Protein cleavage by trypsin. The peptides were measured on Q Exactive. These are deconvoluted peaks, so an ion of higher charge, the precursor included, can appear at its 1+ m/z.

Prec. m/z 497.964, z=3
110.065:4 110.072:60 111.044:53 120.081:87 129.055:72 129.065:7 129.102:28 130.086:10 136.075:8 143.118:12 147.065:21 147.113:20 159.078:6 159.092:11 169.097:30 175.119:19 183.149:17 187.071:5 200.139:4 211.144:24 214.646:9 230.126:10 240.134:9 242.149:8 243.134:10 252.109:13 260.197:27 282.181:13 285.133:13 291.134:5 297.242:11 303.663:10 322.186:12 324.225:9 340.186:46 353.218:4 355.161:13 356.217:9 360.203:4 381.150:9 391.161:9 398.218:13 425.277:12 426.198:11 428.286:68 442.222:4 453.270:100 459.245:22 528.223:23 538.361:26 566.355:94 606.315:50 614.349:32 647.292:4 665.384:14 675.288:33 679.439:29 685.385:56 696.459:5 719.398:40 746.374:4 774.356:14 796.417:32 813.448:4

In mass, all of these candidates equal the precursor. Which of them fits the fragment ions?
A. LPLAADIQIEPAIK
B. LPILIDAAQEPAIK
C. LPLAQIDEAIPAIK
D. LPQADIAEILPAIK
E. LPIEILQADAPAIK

E, i.e. LPIEILQADAPAIK. Matches among the b and y ions: 6 for A, 7 for B, 6 for C, 5 for D and 12 for E.

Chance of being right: 0.99
Explained peaks: y1-H2O 129.102, y1-NH3 130.086, y1 147.113, a2 183.149, b2 211.144, y4²⁺ 214.646, int APA 240.134, y2 260.197, int PAI 282.181, b3 324.225, int PIE 340.186, int APAI 353.218, int ADAP 355.161, int IEI 356.217, y8-H2O²⁺ 398.218, a4 425.277, y4 428.286, b4 453.270, a5 538.361, b5 566.355, y6 614.349, b6 679.439, y7 685.385, y8-NH3 796.417, y8 813.448